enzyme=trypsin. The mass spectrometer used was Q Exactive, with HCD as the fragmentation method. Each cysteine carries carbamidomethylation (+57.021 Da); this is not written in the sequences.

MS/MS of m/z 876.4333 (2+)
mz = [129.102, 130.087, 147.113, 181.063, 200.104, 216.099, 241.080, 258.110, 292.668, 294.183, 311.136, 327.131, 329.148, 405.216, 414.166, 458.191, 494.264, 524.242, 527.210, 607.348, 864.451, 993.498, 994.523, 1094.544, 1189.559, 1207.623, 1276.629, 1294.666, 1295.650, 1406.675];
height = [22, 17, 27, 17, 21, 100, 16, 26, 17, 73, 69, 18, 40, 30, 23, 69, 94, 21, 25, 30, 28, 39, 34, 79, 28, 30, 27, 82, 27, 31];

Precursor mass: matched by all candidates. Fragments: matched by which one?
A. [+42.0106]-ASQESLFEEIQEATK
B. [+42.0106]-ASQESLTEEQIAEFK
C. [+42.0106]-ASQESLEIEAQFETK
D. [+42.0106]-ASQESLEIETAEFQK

B ([+42.0106]-ASQESLTEEQIAEFK). Matched b and y ions by option: 6 for A, 11 for B, 6 for C and 6 for D.

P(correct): 90%
Peaks accounted for: 129.10 y1-H2O; 130.09 y1-NH3; 147.11 y1; 216.10 SQ internal; 258.11 QE internal; 294.18 y2; 311.14 b3-H2O; 329.15 b3; 405.22 y3-H2O; 458.19 b4; 494.26 y4; 527.21 b5-H2O; 607.35 y5; 864.45 y7; 993.50 y8; 1094.54 y9; 1207.62 y10; 1294.67 y11; 1406.68 y12-NH3